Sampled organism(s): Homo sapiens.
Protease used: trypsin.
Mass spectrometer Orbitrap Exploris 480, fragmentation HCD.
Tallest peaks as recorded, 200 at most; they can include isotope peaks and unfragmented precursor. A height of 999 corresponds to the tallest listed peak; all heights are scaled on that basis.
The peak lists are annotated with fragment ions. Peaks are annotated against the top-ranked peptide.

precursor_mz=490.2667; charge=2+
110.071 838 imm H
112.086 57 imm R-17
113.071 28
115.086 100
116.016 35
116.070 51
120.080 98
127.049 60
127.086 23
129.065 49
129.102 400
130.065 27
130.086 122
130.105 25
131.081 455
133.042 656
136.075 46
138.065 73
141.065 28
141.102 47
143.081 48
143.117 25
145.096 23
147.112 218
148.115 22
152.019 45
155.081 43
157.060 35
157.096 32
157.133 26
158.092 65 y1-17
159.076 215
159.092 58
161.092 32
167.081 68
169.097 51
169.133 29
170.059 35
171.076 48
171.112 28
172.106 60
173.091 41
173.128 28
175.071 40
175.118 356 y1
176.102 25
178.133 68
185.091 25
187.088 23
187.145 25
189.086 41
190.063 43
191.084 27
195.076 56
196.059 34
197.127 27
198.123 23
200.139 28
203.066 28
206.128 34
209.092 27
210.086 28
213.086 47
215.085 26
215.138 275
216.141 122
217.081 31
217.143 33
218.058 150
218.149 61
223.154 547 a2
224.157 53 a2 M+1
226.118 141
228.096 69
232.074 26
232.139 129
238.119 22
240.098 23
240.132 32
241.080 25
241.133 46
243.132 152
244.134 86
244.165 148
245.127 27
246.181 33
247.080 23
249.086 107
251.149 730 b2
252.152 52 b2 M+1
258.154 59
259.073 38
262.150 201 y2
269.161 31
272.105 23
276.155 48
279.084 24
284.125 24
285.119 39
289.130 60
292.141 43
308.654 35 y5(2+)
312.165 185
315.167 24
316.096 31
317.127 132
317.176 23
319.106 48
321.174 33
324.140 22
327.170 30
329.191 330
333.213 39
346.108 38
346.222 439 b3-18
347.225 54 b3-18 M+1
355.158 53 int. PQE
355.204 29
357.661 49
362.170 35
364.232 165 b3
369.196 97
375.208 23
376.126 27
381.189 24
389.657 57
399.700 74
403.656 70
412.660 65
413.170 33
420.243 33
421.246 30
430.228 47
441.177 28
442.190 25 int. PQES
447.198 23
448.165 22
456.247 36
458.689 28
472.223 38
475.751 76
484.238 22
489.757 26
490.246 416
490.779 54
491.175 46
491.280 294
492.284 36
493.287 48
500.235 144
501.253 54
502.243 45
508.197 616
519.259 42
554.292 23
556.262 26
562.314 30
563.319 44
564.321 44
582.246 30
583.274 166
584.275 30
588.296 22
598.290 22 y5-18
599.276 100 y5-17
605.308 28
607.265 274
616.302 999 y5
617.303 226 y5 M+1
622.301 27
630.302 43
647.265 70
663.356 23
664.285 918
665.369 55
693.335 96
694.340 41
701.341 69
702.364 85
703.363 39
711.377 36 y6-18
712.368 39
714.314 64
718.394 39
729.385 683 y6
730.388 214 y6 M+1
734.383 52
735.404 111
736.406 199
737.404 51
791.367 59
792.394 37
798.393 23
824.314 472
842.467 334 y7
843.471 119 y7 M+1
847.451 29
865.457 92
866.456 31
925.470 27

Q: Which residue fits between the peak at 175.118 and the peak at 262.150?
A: Observed 87.032, residue mass 87.032, matched to serine (S).

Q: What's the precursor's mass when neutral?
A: Applying (m/z − 1.00728) × 2 yields 978.519 Da.

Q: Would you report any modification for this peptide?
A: No modifications to list.

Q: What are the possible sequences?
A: HLIPQESR, very strong
Likely co-fragmented peptide: LEATAASSVK (2+, m/z 488.77): y1 at 147.11 | b2 at 243.13 | y2 at 246.18 | y3 at 333.21 | y4 at 420.24 | y5 at 491.28 | y6 at 562.31